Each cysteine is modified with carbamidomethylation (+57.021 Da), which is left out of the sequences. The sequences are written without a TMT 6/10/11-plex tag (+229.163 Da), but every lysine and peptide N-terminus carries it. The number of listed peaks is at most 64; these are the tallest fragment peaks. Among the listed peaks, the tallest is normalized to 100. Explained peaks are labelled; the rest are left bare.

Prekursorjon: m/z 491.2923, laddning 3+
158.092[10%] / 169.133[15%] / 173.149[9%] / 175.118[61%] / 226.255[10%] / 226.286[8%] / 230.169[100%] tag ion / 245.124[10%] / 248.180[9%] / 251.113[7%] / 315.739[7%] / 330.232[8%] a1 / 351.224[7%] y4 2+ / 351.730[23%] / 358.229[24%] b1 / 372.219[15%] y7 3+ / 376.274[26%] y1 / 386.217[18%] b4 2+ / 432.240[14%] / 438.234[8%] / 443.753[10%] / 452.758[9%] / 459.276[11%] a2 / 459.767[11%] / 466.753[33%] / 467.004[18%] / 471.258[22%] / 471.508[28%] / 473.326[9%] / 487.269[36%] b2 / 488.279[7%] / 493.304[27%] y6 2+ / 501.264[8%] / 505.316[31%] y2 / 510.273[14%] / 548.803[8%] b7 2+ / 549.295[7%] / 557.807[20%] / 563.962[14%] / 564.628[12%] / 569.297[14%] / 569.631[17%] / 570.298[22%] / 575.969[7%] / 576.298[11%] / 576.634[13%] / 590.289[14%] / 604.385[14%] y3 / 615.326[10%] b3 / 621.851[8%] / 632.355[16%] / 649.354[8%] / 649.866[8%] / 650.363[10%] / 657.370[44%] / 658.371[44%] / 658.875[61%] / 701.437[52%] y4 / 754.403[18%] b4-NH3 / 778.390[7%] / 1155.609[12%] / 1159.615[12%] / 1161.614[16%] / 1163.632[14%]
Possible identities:
1. QEQRPVEK [99%]
Elemental formula: C58[13C]8H112N16[15N]2O19 | Theoretical neutral mass: 1470.8560 Da | Mass error: -0.6 ppm | Intensity explained: 34% | From protein: TRAF2 and NCK-interacting protein kinase (TNIK, Q9UKE5) | Residues: 508-515 | Taxon: Homo sapiens | Order not shown by the fragments: none

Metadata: Sample organism: Homo sapiens. The study examines how the kinase MST4 drives osteosarcoma cell proliferation. SaOS-2 osteosarcoma cells overexpressing MST4 were compared with empty-vector control cells (three dish replicates each) by TMT-labelled quantitative proteomics, with follow-up PRM validation and siRNA knockdown of candidate proteins. Conditions of this sample: strain: SaOS-2; material: osteosarcoma cells; tmt mix: MST4 overexpression and empty vector control, three replicates each. Proteolytic enzyme: trypsin. Instrument: Orbitrap Fusion; fragmentation: HCD.